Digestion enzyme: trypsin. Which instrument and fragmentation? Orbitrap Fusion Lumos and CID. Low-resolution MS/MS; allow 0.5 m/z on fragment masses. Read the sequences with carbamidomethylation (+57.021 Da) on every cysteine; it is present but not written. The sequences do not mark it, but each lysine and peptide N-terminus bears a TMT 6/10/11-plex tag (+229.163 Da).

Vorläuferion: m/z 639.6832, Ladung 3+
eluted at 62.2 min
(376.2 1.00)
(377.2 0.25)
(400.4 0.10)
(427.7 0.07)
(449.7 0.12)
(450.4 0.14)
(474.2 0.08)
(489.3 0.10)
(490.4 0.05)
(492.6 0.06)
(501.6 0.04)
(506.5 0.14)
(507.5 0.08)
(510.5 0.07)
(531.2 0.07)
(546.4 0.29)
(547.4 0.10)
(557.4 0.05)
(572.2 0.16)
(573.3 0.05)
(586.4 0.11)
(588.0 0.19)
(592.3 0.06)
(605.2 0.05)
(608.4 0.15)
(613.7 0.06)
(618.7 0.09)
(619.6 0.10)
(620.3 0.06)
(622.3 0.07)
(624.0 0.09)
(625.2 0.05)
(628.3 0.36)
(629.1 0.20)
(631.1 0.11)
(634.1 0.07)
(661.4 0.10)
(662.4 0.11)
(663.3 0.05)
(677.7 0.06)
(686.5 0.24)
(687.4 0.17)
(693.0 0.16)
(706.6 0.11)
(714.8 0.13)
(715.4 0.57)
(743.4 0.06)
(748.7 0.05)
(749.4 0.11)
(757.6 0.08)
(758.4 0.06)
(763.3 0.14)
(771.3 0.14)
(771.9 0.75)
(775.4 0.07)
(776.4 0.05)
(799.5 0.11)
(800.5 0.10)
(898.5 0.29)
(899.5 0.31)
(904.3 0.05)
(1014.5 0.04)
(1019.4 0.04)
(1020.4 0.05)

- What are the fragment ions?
  376.2 = y1; 377.2 = y1 iso1; 449.7 = b6 2+; 489.3 = y2; 510.5 = y7 2+; 546.4 = y3; 547.4 = y3 iso1; 557.4 = b3; 572.2 = b8 2+; 628.3 = b9 2+; 661.4 = y4; 686.5 = b10 2+ or b4; 714.8 = b11 2+; 775.4 = y5; 799.5 = b5; 898.5 = b6; 1019.4 = y7

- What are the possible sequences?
  - QAQELVDENDGLK, confident

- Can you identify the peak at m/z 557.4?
  Ion: b3. m/z: 557.4. Corresponds to the first 3 residues (QAQ), charge 1+.

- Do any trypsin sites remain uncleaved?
  None were missed.

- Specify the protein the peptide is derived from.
  Centrosomal protein of 89 kDa (CEP89, Q96ST8), residues 307 to 319.